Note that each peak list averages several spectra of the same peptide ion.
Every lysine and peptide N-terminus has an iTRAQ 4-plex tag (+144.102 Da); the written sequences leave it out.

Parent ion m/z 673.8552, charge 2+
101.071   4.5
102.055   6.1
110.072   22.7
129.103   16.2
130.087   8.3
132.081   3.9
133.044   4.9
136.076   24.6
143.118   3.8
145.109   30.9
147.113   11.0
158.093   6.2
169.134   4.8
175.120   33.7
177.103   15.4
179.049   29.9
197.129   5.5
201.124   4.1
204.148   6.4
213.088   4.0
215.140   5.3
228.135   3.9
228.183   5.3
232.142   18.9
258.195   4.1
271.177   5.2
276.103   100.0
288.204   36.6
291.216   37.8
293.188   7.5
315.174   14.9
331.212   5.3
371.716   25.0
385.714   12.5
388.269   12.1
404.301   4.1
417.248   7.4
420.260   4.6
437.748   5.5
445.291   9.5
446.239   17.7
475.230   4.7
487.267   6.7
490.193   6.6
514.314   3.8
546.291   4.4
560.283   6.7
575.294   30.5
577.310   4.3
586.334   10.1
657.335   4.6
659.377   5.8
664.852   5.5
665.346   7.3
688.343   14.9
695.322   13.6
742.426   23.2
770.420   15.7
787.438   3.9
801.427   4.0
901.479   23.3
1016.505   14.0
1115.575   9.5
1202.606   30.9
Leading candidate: SVDNQIEELR (very strong)
Theoretical neutral mass: 1345.6959 Da
Backbone bonds with an ion: 9 of 9
Residues whose order the peaks leave open: none
Ions assigned: 101.071 [imm(Q)], 102.055 [imm(E)], 145.109 [cleaved tag], 158.093 [y(1)-17], 175.120 [y(1)], 204.148 [a(1)], 232.142 [b(1)], 271.177 [y(2)-17], 288.204 [y(2)], 331.212 [b(2)], 417.248 [y(3)], 446.239 [b(3)], 546.291 [y(4)], 560.283 [b(4)], 659.377 [y(5)], 664.852 [precursor-18^2+], 665.346 [precursor-17^2+], 688.343 [b(5)], 787.438 [y(6)], 801.427 [b(6)], 901.479 [y(7)], 1016.505 [y(8)], 1115.575 [y(9)]

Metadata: The sample under study is from Plasmodium falciparum. The fragments were produced by HCD.